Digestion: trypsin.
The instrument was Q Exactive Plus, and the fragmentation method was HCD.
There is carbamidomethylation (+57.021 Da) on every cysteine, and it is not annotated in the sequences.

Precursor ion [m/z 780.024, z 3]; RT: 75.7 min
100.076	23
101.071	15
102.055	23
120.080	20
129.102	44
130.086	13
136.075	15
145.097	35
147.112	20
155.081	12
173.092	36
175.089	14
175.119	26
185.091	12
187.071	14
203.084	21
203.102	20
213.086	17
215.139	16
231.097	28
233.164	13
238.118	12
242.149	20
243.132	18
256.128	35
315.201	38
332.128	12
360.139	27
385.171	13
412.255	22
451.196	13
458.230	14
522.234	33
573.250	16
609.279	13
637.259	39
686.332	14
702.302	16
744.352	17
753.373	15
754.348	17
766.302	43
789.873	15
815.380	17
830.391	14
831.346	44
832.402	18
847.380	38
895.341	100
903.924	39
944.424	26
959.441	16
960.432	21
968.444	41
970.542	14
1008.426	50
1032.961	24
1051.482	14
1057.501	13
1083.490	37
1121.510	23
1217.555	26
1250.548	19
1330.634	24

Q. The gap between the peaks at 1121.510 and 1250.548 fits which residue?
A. The gap equals 129.038 and corresponds to glutamate (E), which has a residue mass of 129.043.

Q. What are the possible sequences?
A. ATTEEIDAEKELIEEDAM[Oxidation]ER [near certain]

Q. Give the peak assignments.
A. y1 at 175.119, y3 at 451.196, y4 at 522.234, y5 at 637.259, y6 at 766.302, y7 at 895.341, y8 at 1008.426, y9 at 1121.510, y10 at 1250.548, y12++ at 754.348, y13++ at 789.873, y14++ at 847.380, y15++ at 903.924, y16++ at 968.444, y17++ at 1032.961, y18++ at 1083.490, b2 at 173.092, b11 at 1217.555, b11++ at 609.279, b12 at 1330.634, y6-CH4SO at 702.302, y7-CH4SO at 831.346, y8-CH4SO at 944.424, y14-CH4SO++ at 815.380, y16-H2O++ at 959.441, b2-H2O at 155.081, b3-H2O at 256.128, b4-H2O at 385.171, a2 at 145.097, internal-TT-H2O at 185.091, internal-DA at 187.071, internal-TT at 203.102, internal-TE-H2O at 213.086, internal-EI-CO at 215.139, internal-TE at 231.097, internal-EI at 243.132, internal-TEE at 360.139, imm E at 102.055

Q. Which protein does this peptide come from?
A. Ribosome-recycling factor, chloroplastic (Mp_5g14000, A0AAF6BI55), residues 97 to 116 (not unique: other genes encoding it, 1).